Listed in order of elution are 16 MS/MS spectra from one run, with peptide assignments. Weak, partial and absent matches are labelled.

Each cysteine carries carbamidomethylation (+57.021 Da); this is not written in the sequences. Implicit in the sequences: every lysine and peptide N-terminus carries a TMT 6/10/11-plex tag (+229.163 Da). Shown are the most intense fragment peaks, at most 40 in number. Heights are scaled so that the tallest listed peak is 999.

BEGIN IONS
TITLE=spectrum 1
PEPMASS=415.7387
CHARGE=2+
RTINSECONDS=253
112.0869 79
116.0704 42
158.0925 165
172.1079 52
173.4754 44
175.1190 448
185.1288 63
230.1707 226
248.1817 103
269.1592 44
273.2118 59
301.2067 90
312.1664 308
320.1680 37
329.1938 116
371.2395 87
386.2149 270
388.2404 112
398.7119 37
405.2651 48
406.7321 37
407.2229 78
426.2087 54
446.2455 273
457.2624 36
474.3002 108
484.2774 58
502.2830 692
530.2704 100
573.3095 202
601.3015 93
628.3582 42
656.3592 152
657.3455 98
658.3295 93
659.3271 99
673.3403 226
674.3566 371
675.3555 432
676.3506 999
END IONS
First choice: ASGGPGR (0.65); or something else (0.35)
Observed mass: 829.463 Da
Peak identities: 502.2830 is b4, 175.1190 is y1, 312.1664 is y3-NH3, 386.2149 is y4, 230.1707 is whole tag, 158.0925 is y1-NH3, 656.3592 is b6, 329.1938 is y3, 388.2404 is b2, 530.2704 is y6, 301.2067 is b1, 112.0869 is immonium R-NH3, 407.2229 is prec-NH3^2, 273.2118 is a1, 484.2774 is b4-H2O, 426.2087 is y5-NH3, 628.3582 is a6, 406.7321 is prec-H2O^2

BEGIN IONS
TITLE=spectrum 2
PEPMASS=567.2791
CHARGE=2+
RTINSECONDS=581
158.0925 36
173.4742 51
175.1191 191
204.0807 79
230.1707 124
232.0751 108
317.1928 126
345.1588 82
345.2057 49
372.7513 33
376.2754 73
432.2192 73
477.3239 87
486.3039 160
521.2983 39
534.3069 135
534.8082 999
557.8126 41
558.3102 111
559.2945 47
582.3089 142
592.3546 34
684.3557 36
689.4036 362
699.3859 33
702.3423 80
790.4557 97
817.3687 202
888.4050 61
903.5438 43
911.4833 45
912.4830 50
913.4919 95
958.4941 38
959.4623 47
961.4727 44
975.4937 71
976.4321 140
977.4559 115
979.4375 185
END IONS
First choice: GWNDDAAR (0.65); or something else (0.35)
Observed mass: 1132.544 Da
Peak identities: 817.3687 is b5, 175.1191 is y1, 317.1928 is y3, 230.1707 is whole tag, 702.3423 is b4, 432.2192 is y4, 888.4050 is b6, 158.0925 is y1-NH3

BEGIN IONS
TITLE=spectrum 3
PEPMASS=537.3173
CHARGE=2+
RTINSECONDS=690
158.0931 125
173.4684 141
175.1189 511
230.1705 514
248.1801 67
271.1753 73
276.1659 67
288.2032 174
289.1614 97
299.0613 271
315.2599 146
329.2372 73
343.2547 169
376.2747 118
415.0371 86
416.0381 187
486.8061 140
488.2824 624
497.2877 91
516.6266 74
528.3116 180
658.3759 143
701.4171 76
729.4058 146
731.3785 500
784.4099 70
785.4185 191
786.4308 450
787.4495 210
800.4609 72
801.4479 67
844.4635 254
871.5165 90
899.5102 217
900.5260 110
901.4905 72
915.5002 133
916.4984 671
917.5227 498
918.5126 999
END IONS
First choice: LGGSGGAGLR (0.80); or something else (0.20)
Observed mass: 1072.620 Da
Peak identities: 230.1705 is whole tag, 175.1189 is y1, 731.3785 is y9, 786.4308 is b8, 899.5102 is b9, 528.3116 is prec-H2O^2, 288.2032 is y2, 343.2547 is b1, 729.4058 is b7, 315.2599 is a1, 658.3759 is b6, 158.0931 is y1-NH3, 871.5165 is a9, 701.4171 is a7, 271.1753 is y2-NH3

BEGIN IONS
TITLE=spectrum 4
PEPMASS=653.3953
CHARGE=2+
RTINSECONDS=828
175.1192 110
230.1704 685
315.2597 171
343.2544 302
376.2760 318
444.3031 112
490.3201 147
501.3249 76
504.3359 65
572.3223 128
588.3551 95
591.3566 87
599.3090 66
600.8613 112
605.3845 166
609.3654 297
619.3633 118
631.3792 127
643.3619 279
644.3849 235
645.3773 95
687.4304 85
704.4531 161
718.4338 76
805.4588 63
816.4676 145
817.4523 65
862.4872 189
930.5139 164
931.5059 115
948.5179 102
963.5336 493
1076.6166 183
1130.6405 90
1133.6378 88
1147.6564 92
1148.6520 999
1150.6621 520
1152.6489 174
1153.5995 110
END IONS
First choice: LTGSVENK (0.98)
Modifications: only the fixed ones
Theoretical neutral mass: 1304.7706 Da
Cleavages seen: 7 of 7
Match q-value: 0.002
Observed mass: 1304.776 Da
Peak identities: 230.1704 is whole tag, 963.5336 is y7, 376.2760 is y1, 343.2544 is b1, 644.3849 is prec-H2O^2, 862.4872 is y6, 315.2597 is a1, 930.5139 is b7, 490.3201 is y2, 816.4676 is b6, 619.3633 is y3, 444.3031 is b2, 588.3551 is b4, 687.4304 is b5, 718.4338 is y4, 501.3249 is b3, 805.4588 is y5

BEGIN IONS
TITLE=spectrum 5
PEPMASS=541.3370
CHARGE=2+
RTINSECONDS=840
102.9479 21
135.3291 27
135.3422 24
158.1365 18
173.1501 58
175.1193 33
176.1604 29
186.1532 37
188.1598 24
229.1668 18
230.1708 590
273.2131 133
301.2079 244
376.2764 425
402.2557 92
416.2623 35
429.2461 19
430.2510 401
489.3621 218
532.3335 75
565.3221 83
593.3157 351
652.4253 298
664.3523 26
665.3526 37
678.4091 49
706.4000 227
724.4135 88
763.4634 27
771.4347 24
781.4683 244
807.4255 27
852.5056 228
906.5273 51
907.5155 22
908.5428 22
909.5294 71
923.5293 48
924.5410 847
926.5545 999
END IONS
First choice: no reliable match
Observed mass: 1080.659 Da

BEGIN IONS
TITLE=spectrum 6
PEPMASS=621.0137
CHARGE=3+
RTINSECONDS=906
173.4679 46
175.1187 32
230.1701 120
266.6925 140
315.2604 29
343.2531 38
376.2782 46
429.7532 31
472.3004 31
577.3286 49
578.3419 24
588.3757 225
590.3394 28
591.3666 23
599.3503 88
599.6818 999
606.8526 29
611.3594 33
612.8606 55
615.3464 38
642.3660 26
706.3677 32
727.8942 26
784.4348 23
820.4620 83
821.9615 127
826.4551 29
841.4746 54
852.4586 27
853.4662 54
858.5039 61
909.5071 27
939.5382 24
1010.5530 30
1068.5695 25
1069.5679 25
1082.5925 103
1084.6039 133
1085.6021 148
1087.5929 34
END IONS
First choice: LESM(ox)PSIPNDKR (0.80); or something else (0.20)
Observed mass: 1860.019 Da
Peak identities: 599.6818 is prec-CH4SO^3, 266.6925 is y2^2, 230.1701 is whole tag, 1082.5925 is b8-H2O, 858.5039 is y5, 841.4746 is y5-NH3, 615.3464 is prec-NH3^3, 343.2531 is b1, 175.1187 is y1, 706.3677 is b4, 472.3004 is b2, 429.7532 is y5^2, 315.2604 is a1, 826.4551 is b6-CH4SO, 642.3660 is b4-CH4SO, 578.3419 is y8^2, 939.5382 is b7-CH4SO

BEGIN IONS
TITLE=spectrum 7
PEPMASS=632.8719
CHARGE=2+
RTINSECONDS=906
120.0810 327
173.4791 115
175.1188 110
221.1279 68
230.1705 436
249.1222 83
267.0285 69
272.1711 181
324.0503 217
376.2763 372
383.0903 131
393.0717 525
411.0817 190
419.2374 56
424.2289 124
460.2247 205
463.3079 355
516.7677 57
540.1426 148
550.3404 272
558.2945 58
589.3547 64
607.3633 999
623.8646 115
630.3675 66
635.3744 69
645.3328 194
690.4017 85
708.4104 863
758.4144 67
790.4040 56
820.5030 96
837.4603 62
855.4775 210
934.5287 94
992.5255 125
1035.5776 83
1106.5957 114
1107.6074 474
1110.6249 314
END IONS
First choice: TGLECVK (0.70); or something else (0.30)
Observed mass: 1263.729 Da
Peak identities: 230.1705 is whole tag, 376.2763 is y1, 623.8646 is prec-H2O^2, 934.5287 is y6, 635.3744 is y3, 630.3675 is b4, 790.4040 is b5

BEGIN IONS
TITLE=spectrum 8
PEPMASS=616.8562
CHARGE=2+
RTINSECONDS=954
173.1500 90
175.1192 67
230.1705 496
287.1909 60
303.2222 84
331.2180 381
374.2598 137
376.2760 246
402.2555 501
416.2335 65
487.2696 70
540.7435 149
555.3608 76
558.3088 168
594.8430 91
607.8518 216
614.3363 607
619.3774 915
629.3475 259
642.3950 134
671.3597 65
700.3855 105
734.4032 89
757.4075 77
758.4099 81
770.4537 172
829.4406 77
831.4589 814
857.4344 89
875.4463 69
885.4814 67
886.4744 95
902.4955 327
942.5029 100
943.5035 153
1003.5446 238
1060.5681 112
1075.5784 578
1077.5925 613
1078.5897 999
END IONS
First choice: TAPDGWK (0.95)
Modifications: only the fixed ones
Theoretical neutral mass: 1231.6967 Da
Cleavages seen: 6 of 6
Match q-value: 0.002
Observed mass: 1231.698 Da
Peak identities: 619.3774 is y3, 831.4589 is y5, 614.3363 is b4, 402.2555 is b2, 230.1705 is whole tag, 331.2180 is b1, 902.4955 is y6, 376.2760 is y1, 607.8518 is prec-H2O^2, 374.2598 is a2, 857.4344 is b6, 734.4032 is y4, 303.2222 is a1, 829.4406 is a6, 416.2335 is y5^2, 671.3597 is b5

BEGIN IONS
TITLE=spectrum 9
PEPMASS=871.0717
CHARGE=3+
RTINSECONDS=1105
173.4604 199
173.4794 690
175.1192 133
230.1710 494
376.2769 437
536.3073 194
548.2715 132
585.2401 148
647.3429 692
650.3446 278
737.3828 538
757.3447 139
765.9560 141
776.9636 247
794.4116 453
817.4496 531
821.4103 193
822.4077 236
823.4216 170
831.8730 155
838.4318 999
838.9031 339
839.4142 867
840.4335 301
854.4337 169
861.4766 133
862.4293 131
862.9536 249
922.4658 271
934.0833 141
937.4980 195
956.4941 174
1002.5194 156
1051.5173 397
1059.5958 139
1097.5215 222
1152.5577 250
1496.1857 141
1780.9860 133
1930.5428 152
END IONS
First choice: GCTVFQETGTGM(ox)CVTSNCK (0.99)
Modifications: oxidation on M12
Theoretical neutral mass: 2610.1952 Da
Cleavages seen: 13 of 18
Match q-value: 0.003
Observed mass: 2610.193 Da
Peak identities: 838.4318 is y5, 647.3429 is b4, 737.3828 is y4, 230.1710 is whole tag, 794.4116 is b5, 376.2769 is y1, 1051.5173 is b7, 650.3446 is y3, 922.4658 is b6, 1152.5577 is b8, 1097.5215 is y7, 937.4980 is y6, 536.3073 is y2, 821.4103 is y5-NH3, 548.2715 is b3

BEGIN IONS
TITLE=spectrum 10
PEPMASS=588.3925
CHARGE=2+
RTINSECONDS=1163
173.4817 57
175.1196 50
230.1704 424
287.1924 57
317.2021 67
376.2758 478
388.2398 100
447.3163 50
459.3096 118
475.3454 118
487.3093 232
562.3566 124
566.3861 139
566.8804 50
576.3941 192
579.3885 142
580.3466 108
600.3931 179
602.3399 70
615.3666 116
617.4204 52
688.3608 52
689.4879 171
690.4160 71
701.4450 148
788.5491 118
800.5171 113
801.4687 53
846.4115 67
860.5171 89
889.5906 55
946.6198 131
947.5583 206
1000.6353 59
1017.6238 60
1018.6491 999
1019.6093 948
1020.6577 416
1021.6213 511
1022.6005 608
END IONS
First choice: GTVLTVK (0.90)
Modifications: only the fixed ones
Theoretical neutral mass: 1174.7691 Da
Cleavages seen: 6 of 6
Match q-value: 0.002
Observed mass: 1174.770 Da
Peak identities: 376.2758 is y1, 230.1704 is whole tag, 487.3093 is b3, 576.3941 is y3, 600.3931 is b4, 689.4879 is y4, 701.4450 is b5, 579.3885 is prec-H2O^2, 788.5491 is y5, 475.3454 is y2, 459.3096 is a3, 800.5171 is b6, 388.2398 is b2, 287.1924 is b1, 889.5906 is y6

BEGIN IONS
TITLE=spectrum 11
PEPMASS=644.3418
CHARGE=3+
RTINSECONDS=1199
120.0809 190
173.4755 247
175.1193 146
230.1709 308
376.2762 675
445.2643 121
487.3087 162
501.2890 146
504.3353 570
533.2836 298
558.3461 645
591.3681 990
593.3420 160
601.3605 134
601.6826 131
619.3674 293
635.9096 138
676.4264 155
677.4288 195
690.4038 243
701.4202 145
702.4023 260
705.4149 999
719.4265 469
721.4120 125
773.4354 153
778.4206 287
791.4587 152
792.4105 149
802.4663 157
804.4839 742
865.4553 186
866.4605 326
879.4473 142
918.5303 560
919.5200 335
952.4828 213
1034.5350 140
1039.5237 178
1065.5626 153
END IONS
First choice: TNLFVNM(ox)M(ox)QSQK (0.99)
Modifications: oxidation on M7 and oxidation on M8
Theoretical neutral mass: 1930.0058 Da
Cleavages seen: 10 of 11
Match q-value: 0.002
Observed mass: 1930.004 Da
Peak identities: 705.4149 is b4, 591.3681 is y3, 804.4839 is b5, 376.2762 is y1, 558.3461 is b3, 504.3353 is y2, 918.5303 is b6, 719.4265 is y4, 866.4605 is y5, 230.1709 is whole tag, 702.4023 is y4-NH3, 120.0809 is immonium F, 487.3087 is y2-NH3, 802.4663 is y5-CH4SO, 1065.5626 is b7, 701.4202 is y4-H2O, 445.2643 is b2

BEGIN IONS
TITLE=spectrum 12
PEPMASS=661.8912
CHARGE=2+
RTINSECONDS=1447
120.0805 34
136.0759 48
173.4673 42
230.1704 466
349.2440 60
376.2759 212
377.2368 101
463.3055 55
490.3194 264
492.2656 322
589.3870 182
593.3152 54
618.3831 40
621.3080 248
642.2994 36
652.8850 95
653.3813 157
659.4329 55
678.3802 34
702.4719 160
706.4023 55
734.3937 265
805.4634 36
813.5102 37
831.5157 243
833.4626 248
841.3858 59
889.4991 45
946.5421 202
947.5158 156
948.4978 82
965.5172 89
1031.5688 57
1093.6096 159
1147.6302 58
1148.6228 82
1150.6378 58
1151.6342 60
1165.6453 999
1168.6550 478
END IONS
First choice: FDELVNK (0.95)
Modifications: only the fixed ones
Theoretical neutral mass: 1321.7647 Da
Cleavages seen: 6 of 6
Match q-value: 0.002
Observed mass: 1321.768 Da
Peak identities: 230.1704 is whole tag, 492.2656 is b2, 734.3937 is b4, 490.3194 is y2, 833.4626 is b5, 621.3080 is b3, 831.5157 is y5, 376.2759 is y1, 946.5421 is y6, 589.3870 is y3, 702.4719 is y4, 653.3813 is prec-NH3^2, 377.2368 is b1, 652.8850 is prec-H2O^2, 349.2440 is a1, 706.4023 is a4, 593.3152 is a3, 813.5102 is y5-H2O, 805.4634 is a5, 120.0805 is immonium F

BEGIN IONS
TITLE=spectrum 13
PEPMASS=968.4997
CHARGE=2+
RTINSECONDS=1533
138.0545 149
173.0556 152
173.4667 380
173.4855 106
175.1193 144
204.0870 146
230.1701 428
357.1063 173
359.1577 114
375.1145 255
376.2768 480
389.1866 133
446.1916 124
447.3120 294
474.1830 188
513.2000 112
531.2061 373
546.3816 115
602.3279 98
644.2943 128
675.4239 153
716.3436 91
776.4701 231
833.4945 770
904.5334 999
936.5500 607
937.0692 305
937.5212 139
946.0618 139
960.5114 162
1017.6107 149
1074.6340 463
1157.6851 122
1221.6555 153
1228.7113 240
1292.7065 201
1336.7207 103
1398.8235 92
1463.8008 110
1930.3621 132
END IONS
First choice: unidentified
Observed mass: 1934.985 Da

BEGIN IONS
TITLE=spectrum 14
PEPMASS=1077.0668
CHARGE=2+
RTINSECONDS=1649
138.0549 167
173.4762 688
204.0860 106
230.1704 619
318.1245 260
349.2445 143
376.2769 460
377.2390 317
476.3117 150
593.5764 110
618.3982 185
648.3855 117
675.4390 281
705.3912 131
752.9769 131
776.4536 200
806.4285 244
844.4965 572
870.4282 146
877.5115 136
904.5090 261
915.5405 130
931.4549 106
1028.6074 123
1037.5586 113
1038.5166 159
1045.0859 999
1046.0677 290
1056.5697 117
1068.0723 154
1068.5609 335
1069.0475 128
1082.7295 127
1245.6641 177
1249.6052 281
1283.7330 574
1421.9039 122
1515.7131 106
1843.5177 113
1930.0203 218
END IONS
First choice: FVTAQQPDCSDWIK (0.70); or something else (0.30)
Observed mass: 2152.119 Da
Peak identities: 230.1704 is whole tag, 376.2769 is y1, 1068.5609 is prec-NH3^2, 377.2390 is b1, 675.4390 is y3, 1249.6052 is y8, 904.5090 is b6, 776.4536 is b5, 1068.0723 is prec-H2O^2, 476.3117 is b2, 349.2445 is a1, 877.5115 is y5, 648.3855 is b4

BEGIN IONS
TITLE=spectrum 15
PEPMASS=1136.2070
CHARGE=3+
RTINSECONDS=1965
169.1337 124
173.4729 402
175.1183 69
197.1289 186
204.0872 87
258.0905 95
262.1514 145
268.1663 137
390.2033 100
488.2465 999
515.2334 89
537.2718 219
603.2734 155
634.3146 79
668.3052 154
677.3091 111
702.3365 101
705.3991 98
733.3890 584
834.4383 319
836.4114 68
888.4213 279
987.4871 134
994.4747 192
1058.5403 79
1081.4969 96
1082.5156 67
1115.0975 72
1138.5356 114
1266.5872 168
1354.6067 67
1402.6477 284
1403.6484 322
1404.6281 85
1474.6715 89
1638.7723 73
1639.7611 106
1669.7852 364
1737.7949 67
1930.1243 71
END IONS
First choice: CFPVTCSGQSLDGVPVAPCSAVWVDPESR (0.99)
Modifications: only the fixed ones
Theoretical neutral mass: 3405.5995 Da
Cleavages seen: 20 of 28
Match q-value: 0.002
Observed mass: 3405.599 Da
Peak identities: 488.2465 is y4, 733.3890 is b4, 1669.7852 is y15, 1403.6484 is y12 13C, 834.4383 is b5, 1402.6477 is y12, 888.4213 is y7, 537.2718 is b2, 994.4747 is b6, 197.1289 is int PV, 1266.5872 is b9, 603.2734 is y5, 262.1514 is y2, 268.1663 is int PVA, 987.4871 is y8, 169.1337 is int PV-CO, 1138.5356 is b8, 702.3365 is y6, 390.2033 is b1, 705.3991 is a4, 1081.4969 is b7, 258.0905 is int PC, 634.3146 is b3, 1058.5403 is y9, 1638.7723 is b13, 175.1183 is y1, 1737.7949 is b14

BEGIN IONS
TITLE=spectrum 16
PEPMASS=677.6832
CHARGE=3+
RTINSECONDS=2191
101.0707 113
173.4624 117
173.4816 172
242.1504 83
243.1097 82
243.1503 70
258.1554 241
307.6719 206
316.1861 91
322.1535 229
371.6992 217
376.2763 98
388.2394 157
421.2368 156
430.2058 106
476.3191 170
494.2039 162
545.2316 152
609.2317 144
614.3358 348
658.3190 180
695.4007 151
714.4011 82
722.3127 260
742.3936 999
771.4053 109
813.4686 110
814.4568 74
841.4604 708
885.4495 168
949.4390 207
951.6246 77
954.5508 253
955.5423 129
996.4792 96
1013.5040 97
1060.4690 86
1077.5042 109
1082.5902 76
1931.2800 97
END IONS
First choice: unidentified
Observed mass: 2030.028 Da

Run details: The biological material was derived from Chlamydomonas reinhardtii. Conditions of this sample: material: extracellular vesicles from culture medium. Digest: trypsin. MS instrument: Orbitrap Fusion | fragmentation: HCD.